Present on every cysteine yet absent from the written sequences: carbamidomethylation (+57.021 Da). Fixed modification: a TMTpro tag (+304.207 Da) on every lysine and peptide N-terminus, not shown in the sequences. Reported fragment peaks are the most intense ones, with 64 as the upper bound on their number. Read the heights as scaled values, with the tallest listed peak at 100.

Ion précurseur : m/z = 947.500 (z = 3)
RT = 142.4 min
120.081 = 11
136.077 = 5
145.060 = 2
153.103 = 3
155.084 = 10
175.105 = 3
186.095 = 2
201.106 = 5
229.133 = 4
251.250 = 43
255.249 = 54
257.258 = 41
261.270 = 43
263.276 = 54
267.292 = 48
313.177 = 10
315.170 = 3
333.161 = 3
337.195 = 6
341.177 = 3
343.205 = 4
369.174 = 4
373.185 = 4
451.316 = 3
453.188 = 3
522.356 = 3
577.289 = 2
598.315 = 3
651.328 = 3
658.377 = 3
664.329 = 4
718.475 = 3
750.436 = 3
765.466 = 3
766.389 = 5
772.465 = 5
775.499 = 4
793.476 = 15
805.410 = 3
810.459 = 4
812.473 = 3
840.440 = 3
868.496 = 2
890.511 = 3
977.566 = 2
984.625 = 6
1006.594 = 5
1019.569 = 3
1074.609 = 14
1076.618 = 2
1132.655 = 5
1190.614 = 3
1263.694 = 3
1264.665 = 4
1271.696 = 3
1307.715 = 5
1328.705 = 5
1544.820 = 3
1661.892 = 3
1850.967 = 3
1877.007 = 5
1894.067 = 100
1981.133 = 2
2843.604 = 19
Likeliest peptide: FVLEPELMSGANSSPSDGPVAK (90%)
Calculated monoisotopic mass: 2839.4923 Da
Explained intensity: 10%
Measured neutral mass: 2839.478 Da
Residues the ladder does not order: F1-E4, P5-E6, S9-S14, S16-D17, P19-V20
Peak assignments: {"793.48": "b4", "1074.61": "y8", "120.08": "imm. F", "1132.66": "b7", "775.50": "y5", "718.48": "y4", "1263.69": "b8", "522.36": "y2", "1019.57": "b6", "451.32": "y1", "977.57": "y7"}

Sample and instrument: The sample is from Cricetulus griseus. Recorded for this sample: run type: fraction series; strain: CHO-K1 GS; material: cells; extract: tryptic peptides, high pH reversed-phase fraction; fraction: fraction 3. Protease for the digest: trypsin. MS instrument: timsTOF Pro.